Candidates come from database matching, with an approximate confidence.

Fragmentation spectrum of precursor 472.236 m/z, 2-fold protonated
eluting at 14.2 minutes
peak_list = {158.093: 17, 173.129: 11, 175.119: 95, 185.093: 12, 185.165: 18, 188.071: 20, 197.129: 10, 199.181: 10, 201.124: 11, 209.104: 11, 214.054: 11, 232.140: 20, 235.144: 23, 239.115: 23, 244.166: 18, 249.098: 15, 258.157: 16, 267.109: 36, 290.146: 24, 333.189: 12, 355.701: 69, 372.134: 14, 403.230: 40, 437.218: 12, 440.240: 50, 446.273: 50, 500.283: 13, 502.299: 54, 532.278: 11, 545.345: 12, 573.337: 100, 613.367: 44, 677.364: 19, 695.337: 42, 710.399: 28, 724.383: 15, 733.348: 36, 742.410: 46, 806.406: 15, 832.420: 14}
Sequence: HELLEM(+15.99)R (good)
Modified residues: oxidation on M6
Theoretical neutral mass: 942.4593 Da
Share of listed intensity explained: 35%
Cleavages seen: 3 of 6
Precursor neutral mass: 942.457 Da
Fragment ions:
m/z 158.093: y1-NH3
m/z 175.119: y1
m/z 239.115: a2
m/z 249.098: b2-H2O
m/z 258.157: y2-CH4SO
m/z 267.109: b2
m/z 440.240: precursor-CH4SO 2+
m/z 500.283: y4-CH4SO
m/z 613.367: y5-CH4SO
m/z 677.364: y5
m/z 742.410: y6-CH4SO
m/z 806.406: y6

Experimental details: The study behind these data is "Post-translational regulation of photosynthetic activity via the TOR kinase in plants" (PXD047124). Sample: Nicotiana benthamiana. Recorded for this sample: material: leaf; treatment: biotin labelling; time: 2 h; extract: streptavidin enrichment of biotinylated proteins. Cleavage enzyme: trypsin. MS instrument: Q Exactive | fragmentation: HCD.